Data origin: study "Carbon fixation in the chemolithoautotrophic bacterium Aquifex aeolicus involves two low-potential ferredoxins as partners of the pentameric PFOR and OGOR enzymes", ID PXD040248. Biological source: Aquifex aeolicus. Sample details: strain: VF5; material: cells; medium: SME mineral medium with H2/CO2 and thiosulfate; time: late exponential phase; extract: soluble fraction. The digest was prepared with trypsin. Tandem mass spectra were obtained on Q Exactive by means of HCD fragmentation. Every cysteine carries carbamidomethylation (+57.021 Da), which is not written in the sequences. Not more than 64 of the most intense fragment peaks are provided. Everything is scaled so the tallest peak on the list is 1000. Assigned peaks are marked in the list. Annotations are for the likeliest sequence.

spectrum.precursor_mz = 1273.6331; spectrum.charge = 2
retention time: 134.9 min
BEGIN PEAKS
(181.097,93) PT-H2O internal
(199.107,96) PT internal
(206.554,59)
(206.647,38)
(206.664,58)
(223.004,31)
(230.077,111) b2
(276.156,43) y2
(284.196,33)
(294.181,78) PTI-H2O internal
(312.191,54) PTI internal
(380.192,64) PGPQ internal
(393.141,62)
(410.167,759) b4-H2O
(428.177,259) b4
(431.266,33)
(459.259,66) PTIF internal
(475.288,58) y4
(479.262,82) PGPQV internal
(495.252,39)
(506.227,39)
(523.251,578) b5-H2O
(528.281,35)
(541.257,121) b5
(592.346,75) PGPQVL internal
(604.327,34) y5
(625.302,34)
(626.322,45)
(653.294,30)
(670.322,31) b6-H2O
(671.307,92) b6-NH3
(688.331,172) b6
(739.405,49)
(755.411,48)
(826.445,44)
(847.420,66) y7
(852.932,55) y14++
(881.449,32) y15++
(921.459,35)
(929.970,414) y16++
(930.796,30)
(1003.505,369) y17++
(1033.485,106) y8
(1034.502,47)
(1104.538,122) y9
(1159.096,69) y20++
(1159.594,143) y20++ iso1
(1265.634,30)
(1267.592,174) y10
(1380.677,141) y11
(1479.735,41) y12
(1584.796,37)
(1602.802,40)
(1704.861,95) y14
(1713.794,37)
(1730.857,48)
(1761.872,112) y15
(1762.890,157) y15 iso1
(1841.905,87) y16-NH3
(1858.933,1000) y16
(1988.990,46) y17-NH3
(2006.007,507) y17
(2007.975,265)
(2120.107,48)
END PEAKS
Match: DNPTIFPGPQVLYAWNEEAKEK
Confidence in the match: confident
Other possibilities: nothing close
Mods: none
Chemical formula: C117H172N28O36
Calculated mass: 2545.2489 Da
Backbone bonds with an ion: 15 of 21
From protein: Carbon monoxide dehydrogenase (aq_1192, O67252)
Precursor neutral mass: 2545.252 Da
Order not shown by the fragments: D1-N2, P3-T4, P9-Q10, N16-E17, A19-K20, E21-K22